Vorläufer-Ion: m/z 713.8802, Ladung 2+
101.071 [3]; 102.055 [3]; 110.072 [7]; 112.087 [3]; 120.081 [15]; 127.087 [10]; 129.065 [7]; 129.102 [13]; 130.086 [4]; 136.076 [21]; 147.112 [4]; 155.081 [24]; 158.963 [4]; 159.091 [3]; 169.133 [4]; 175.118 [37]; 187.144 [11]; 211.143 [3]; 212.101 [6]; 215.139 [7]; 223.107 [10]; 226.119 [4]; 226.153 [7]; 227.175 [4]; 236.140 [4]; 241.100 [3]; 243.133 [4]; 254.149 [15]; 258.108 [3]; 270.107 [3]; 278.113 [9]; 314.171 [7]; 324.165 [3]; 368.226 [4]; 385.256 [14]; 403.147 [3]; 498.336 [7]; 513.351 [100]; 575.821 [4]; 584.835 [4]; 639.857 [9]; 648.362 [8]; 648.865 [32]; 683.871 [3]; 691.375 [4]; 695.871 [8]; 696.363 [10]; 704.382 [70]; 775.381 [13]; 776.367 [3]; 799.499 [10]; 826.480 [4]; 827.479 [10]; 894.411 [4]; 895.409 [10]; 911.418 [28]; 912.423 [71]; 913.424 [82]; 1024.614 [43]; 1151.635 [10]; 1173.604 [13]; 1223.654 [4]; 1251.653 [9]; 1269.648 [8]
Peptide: GPVC(+45.99)PQSTILPLR
Reliability: very high
Chemical formula: C62H107N17O17S2; Explained intensity: 26%; Bond coverage: 7 of 12; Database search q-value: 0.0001; Organism: Saccharomyces cerevisiae; Measured neutral mass: 1425.746 Da; Residues whose order the peaks leave open: G1-P2, P5-Q6, S7-I9, P11-L12
Fragment annotation:
101.071 [3] (imm Q); 102.055 [3] (unknown); 110.072 [7] (unknown); 112.087 [3] (imm R-NH3); 120.081 [15] (unknown); 127.087 [10] (a2); 129.065 [7] (unknown); 129.102 [13] (unknown); 130.086 [4] (unknown); 136.076 [21] (unknown); 147.112 [4] (unknown); 155.081 [24] (b2); 158.963 [4] (unknown); 159.091 [3] (unknown); 169.133 [4] (unknown); 175.118 [37] (y1); 187.144 [11] (unknown); 211.143 [3] (unknown); 212.101 [6] (unknown); 215.139 [7] (unknown); 223.107 [10] (unknown); 226.119 [4] (unknown); 226.153 [7] (a3); 227.175 [4] (unknown); 236.140 [4] (b3-H2O); 241.100 [3] (unknown); 243.133 [4] (unknown); 254.149 [15] (b3); 258.108 [3] (unknown); 270.107 [3] (unknown); 278.113 [9] (unknown); 314.171 [7] (unknown); 324.165 [3] (unknown); 368.226 [4] (y3-NH3); 385.256 [14] (y3); 403.147 [3] (b4); 498.336 [7] (y4); 513.351 [100] (unknown); 575.821 [4] (unknown); 584.835 [4] (unknown); 639.857 [9] (unknown); 648.362 [8] (unknown); 648.865 [32] (unknown); 683.871 [3] (unknown); 691.375 [4] (unknown); 695.871 [8] (unknown); 696.363 [10] (unknown); 704.382 [70] (unknown); 775.381 [13] (unknown); 776.367 [3] (unknown); 799.499 [10] (y7); 826.480 [4] (unknown); 827.479 [10] (unknown); 894.411 [4] (unknown); 895.409 [10] (unknown); 911.418 [28] (b9-H2O); 912.423 [71] (unknown); 913.424 [82] (unknown); 1024.614 [43] (y9); 1151.635 [10] (unknown); 1173.604 [13] (y10); 1223.654 [4] (unknown); 1251.653 [9] (unknown); 1269.648 [8] (unknown)

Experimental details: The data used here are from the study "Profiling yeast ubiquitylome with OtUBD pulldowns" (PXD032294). Sample species: Saccharomyces cerevisiae. Experimental condition: material: whole cell lysate, affinity pulldown eluate; medium: YPD; time: mid-exponential phase. Peptides were generated by digestion with trypsin. Tandem mass spectra were obtained on Q Exactive.